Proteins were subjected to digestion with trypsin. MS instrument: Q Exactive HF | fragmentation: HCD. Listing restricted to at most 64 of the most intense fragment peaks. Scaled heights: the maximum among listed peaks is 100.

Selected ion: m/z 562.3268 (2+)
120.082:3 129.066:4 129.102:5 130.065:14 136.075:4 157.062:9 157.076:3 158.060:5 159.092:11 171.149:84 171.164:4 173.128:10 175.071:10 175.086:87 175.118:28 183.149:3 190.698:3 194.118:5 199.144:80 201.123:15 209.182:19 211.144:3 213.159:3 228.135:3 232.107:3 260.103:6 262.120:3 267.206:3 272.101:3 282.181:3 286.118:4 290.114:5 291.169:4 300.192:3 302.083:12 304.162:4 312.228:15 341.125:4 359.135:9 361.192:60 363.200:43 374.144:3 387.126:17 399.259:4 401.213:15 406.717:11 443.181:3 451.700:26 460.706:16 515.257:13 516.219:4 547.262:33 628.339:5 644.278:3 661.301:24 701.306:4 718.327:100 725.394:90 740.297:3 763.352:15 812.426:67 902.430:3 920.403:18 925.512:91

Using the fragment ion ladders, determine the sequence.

Precursor neutral mass is 1122.639 Da (m/z 562.3268, charge state 2+).

y series, C-terminal residue first, counted from water plus a proton (19.018):
y1 175.118: +156.100 = R
y2 304.162: +129.044 = E
y3 401.213: +97.051 = P
y4 515.257: +114.044 = N
y5 628.339: +113.082 = L/I
y6 725.394: +97.055 = P
y7 812.426: +87.032 = S
y8 925.512: +113.086 = L/I
MH+ minus the last y ion: 198.13 = possibly V + V

We read the b series from the N-terminus, starting from a proton (1.007):
b2 199.144: +198.137 = possibly V + V
b3 312.228: +113.084 = L/I
b4 399.259: +87.031 = S

These singly charged ions give only part of the sequence: {198.137}LSPLNPER. I and L are not distinguished.

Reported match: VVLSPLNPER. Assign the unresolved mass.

The gap of 198.137 is VV, calculated 198.137.
Calculated mass 1122.640 Da; observed 1122.639 Da.

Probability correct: 0.99
Assignments: 171.149: a2; 173.128: int(LS-CO); 175.118: y1; 183.149: int(PL-CO); 199.144: b2; 201.123: int(LS); 211.144: int(PL); 213.159: int(VL); 228.135: int(LN); 282.181: int(VLS-H2O); 300.192: int(VLS); 304.162: y2; 312.228: b3; 363.200: y6^2; 399.259: b4; 401.213: y3; 406.717: y7^2; 515.257: y4; 628.339: y5; 725.394: y6; 812.426: y7; 925.512: y8